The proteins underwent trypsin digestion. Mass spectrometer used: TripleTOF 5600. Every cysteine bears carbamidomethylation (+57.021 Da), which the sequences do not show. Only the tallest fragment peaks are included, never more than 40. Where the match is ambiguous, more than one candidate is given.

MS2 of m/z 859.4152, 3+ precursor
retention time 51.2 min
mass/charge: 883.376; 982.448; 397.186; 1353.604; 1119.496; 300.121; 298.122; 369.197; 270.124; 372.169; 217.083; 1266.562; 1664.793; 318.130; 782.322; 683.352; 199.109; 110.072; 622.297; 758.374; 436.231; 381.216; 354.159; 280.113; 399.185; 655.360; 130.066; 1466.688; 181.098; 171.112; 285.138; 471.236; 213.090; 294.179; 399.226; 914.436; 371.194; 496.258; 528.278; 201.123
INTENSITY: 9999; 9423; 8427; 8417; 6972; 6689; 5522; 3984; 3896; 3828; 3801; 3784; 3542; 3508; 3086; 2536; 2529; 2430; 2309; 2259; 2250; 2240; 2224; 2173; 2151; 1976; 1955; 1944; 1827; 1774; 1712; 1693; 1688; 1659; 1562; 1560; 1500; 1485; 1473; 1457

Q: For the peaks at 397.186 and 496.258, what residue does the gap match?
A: Observed difference: 99.072. Matching residue: valine (V). Residue mass: 99.068.

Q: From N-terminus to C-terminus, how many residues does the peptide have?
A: 22 residues long.

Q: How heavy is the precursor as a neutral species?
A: Take the m/z, subtract 1.00728, multiply what remains by 3, and you get 2575.224 Da.

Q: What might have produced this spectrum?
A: [-17.0265]-QWVVSETVPTISFHVTCGENFR
Match probability: 99%

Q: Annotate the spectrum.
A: imm H at 110.072, PT-28 internal at 171.112, PT-18 internal at 181.098, PT internal at 199.109, TV internal at 201.123, SE internal at 217.083, a2 at 270.124, FH internal at 285.138, b2 at 298.122, SET-18 internal at 300.121, SET internal at 318.130, SFH-18 internal at 354.159, a3 at 369.197, SFH internal at 372.169, b3 at 397.186, TVPT internal at 399.226, y3 at 436.231, SFHV internal at 471.236, b4 at 496.258, y5 at 622.297, PTISFH internal at 683.352, y6 at 782.322, y7 at 883.376, y8 at 982.448, y9 at 1119.496, y10 at 1266.562, y11 at 1353.604, y12 at 1466.688, y14 at 1664.793

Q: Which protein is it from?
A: TRPM8 channel-associated factor 3 (LOC100358868, G1SF28), residues 193 to 214.

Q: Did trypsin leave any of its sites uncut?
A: Missed sites: 0.